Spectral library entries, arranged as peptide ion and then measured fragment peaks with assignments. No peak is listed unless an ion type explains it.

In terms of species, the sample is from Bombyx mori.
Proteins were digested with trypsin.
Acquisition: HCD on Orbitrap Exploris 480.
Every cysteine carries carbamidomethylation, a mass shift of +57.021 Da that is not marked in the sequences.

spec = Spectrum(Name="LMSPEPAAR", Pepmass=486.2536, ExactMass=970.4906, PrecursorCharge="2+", peakList=[(104.053, 122, "imm(M)"), (157.097, 86, "internal SP-CO"), (175.119, 252, "y1+"), (185.093, 104, "internal SP"), (199.108, 221, "internal PE-CO"), (217.137, 727, "a2+"), (219.080, 74, "internal MS"), (227.103, 284, "internal PE"), (245.132, 293, "b2+"), (320.675, 239, "y6++"), (397.221, 110, "y4-NH3+"), (414.248, 895, "y4+"), (543.290, 179, "y5+"), (640.342, 697, "y6+"), (727.375, 999, "y7+"), (858.420, 170, "y8+")])
Assignment confidence: very high

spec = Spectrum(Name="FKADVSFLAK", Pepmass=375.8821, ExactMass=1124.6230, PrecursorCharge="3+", peakList=[(120.081, 999, "imm(F)"), (129.103, 229, "y1-H2O+"), (130.087, 92, "y1-NH3+"), (147.113, 179, "y1+"), (187.071, 21, "internal AD"), (200.140, 33, "y2-H2O+"), (201.124, 22, "y2-NH3+"), (207.113, 92, "internal SF-CO"), (218.150, 218, "y2+"), (231.622, 52, "b4++"), (233.165, 460, "internal FL-CO"), (235.108, 55, "internal SF"), (259.146, 18, "b2-NH3+"), (261.160, 178, "internal FL"), (276.171, 44, "b2+"), (315.167, 31, "internal KAD"), (331.235, 130, "y3+"), (348.193, 30, "internal SFL"), (462.236, 71, "b4+"), (478.304, 93, "y4+"), (533.308, 15, "a5+"), (561.307, 28, "b5+"), (565.337, 54, "y5+"), (648.338, 15, "b6+")])
Assignment confidence: very high

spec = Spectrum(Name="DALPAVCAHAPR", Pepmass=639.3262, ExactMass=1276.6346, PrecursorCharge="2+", peakList=[(141.102, 101, "internal PA-CO"), (159.077, 136, "a2+"), (169.098, 201, "internal PA"), (175.119, 66, "y1+"), (187.072, 301, "b2+"), (268.166, 77, "internal PAV"), (272.172, 106, "y2+"), (300.156, 56, "b3+"), (343.210, 90, "y3+"), (356.173, 33, "y6++"), (397.210, 14, "b4+"), (405.706, 99, "y7++"), (428.197, 31, "internal PAVC"), (441.226, 78, "y8++"), (480.270, 95, "y4+"), (489.752, 723, "y9++"), (499.236, 19, "internal PAVCA"), (546.292, 44, "y10++"), (551.306, 96, "y5+"), (636.294, 45, "internal PAVCAH"), (694.317, 19, "y6-NH3+"), (711.337, 306, "y6+"), (810.405, 213, "y7+"), (881.443, 194, "y8+"), (961.475, 36, "y9-NH3+"), (978.496, 999, "y9+")])
Assignment confidence: very high

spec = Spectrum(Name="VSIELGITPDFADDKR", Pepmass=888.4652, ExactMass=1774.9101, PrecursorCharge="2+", peakList=[(173.129, 124, "internal SI-CO"), (175.119, 347, "y1+"), (187.108, 220, "b2+"), (201.124, 164, "internal SI"), (215.140, 157, "internal IT"), (243.134, 255, "internal IE"), (282.182, 365, "b3-H2O+"), (303.215, 688, "y2+"), (330.167, 236, "internal SIE"), (418.243, 145, "y3+"), (429.237, 279, "b4+"), (751.377, 323, "y6+"), (963.457, 858, "y8+"), (1064.505, 764, "y9+"), (1177.586, 245, "y10+"), (1234.609, 999, "y11+"), (1347.698, 284, "y12+"), (1476.737, 131, "y13+")])
Assignment confidence: very high